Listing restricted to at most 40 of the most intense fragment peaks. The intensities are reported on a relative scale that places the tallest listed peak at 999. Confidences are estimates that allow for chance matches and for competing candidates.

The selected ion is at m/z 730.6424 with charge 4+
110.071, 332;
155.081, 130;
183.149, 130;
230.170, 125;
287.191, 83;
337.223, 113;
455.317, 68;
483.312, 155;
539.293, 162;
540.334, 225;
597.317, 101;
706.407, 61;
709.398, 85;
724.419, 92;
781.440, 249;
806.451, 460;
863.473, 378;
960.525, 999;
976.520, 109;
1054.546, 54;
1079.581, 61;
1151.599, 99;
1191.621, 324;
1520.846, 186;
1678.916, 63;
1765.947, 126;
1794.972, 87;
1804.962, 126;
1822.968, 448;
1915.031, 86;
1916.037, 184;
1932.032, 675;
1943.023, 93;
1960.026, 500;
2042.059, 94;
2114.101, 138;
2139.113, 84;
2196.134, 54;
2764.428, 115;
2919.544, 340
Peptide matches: {"[TMT6plex]-GPVGPSGPP[Oxidation]GK[TMT6plex]DGTSGHPGPIGPP[Oxidation]GPR": "60%", "something unlisted": "40%"}
Annotated peaks: [(110.071, "imm H"), (155.081, "internal-GP"), (230.170, "intact tag"), (287.191, "b1"), (455.317, "a3"), (483.312, "b3"), (539.293, "y5"), (540.334, "b4"), (706.407, "b6-H2O"), (709.398, "y7"), (724.419, "b6"), (781.440, "b7"), (806.451, "y8"), (863.473, "y9"), (960.525, "y10"), (1520.846, "b12"), (1678.916, "b14"), (1765.947, "b15"), (1794.972, "a16"), (1804.962, "b16-H2O"), (1822.968, "b16"), (1932.032, "a17"), (1960.026, "b17"), (2042.059, "y19"), (2114.101, "b19"), (2139.113, "y20"), (2196.134, "y21"), (2919.544, "p")]

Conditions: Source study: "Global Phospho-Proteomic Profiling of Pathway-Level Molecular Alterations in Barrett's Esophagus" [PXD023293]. In terms of species, the sample is from Homo sapiens. Sample details: material: esophageal biopsy; multiplexed: Barrett's esophagus, paired adjacent normal and non-Barrett's control biopsies. The protease here was trypsin. Measurements were performed with Q Exactive HF-X as the instrument. Processing: isotope clusters collapsed and converted to charge 1; other peaks left as measured.